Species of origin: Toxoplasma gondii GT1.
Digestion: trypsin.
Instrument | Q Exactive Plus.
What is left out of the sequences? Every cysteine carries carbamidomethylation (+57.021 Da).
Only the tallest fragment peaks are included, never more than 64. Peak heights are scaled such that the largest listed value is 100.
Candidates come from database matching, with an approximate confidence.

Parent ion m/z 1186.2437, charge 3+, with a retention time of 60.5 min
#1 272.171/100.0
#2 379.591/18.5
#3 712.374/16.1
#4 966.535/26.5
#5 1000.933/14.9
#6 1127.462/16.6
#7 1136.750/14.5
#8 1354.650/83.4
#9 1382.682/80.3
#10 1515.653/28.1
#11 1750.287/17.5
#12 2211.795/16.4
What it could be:
#1 VPGPIQFAGVTADEPCYAVMVPSAEDLLAGNDPR	tentative
Observed mass: 3555.709 Da
Ion assignments:
272.171 y2+
966.535 b10+
1354.650 y13+
1382.682 b14+